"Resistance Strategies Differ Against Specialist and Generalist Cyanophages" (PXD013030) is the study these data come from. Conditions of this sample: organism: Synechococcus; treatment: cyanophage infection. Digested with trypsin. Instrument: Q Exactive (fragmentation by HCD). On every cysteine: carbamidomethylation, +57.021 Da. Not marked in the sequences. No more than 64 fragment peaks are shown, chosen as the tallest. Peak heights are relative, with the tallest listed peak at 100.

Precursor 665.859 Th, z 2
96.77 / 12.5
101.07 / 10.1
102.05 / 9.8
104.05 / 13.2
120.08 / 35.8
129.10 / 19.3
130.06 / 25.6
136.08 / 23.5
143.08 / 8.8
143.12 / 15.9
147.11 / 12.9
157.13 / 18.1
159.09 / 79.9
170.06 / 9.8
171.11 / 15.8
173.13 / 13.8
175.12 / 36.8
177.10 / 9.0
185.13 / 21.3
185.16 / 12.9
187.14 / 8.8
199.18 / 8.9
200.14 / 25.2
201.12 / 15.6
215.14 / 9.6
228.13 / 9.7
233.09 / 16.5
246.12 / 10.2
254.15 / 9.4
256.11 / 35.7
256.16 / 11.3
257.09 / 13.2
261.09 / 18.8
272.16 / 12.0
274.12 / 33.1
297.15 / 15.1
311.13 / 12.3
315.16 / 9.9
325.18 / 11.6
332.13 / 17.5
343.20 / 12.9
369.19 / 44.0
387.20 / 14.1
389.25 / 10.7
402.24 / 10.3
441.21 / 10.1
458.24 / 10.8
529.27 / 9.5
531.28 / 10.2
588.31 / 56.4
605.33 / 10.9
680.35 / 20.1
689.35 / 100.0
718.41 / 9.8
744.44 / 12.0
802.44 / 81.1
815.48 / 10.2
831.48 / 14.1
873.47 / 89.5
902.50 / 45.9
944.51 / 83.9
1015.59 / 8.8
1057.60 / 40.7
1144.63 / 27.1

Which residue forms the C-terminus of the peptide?
R, arginine.

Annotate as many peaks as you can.
mz,ion
101.07,Q immonium
102.05,E immonium
143.08,int AA
157.13,int LA-CO
159.09,W immonium
173.13,int SL-CO
175.12,y1
185.13,int LA
187.14,int LT-CO
200.14,int VQ-CO
201.12,int SL
215.14,int LT
228.13,int VQ
246.12,a2
254.15,int SLA-H2O
256.11,b2-H2O
256.16,int LAA
272.16,int SLA
274.12,b2
343.20,int SLAA
369.19,b3-H2O
387.20,b3
402.24,y3
458.24,b4
529.27,b5
531.28,y4
588.31,y5
689.35,y6
802.44,y7
873.47,y8
944.51,y9
1057.60,y10
1144.63,y11

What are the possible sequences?
WSLAALTGEVQR, probability 99%

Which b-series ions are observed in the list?
b2, b3, b4 and b5.